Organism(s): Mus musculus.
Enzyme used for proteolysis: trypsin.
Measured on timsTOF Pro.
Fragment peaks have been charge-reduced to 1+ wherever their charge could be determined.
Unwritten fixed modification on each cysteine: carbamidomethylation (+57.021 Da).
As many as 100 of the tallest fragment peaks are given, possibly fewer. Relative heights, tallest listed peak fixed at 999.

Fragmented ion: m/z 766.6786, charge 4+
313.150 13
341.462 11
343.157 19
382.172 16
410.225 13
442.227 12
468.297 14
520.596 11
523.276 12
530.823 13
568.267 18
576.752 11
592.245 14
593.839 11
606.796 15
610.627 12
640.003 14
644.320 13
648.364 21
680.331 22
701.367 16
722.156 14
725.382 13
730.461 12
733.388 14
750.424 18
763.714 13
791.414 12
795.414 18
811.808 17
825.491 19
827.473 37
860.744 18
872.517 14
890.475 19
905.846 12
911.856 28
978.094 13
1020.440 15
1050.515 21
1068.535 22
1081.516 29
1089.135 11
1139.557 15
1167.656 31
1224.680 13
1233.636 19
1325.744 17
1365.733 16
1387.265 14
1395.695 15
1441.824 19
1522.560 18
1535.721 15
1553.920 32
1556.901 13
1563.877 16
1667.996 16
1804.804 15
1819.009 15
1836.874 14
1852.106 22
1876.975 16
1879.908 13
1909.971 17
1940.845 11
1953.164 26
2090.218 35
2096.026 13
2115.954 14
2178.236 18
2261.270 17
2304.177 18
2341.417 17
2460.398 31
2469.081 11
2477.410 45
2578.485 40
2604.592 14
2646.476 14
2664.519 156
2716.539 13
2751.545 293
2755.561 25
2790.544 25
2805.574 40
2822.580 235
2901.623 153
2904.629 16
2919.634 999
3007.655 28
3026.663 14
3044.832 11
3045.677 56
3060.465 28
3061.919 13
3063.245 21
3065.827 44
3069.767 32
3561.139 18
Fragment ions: 313.150 = b4, 382.172 = b5-H2O, 442.227 = internal PASSV, 568.267 = b7-H2O, 606.796 = b13^2, 825.491 = y14-H2O^2, 1089.135 = y19^2, 1441.824 = y12, 1667.996 = y14, 1852.106 = y16, 1953.164 = y17, 2090.218 = y18, 2460.398 = y22-H2O, 2664.519 = y24, 2751.545 = y25, 2805.574 = y26-NH3, 2822.580 = y26, 2901.623 = y27-H2O, 2919.634 = y27
Assignment: GSPASSVSTLSHTAILIVQYLQRGLSLHK
Estimated confidence: strong, 90%
Chemical formula: C136H227N39O41
Calculated monoisotopic mass: 3062.6877 Da
Explained intensity: 59%
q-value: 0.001
Species: Mus musculus
Order not shown by the fragments: G1-S2, S6-L10, A14-I15, V18-K29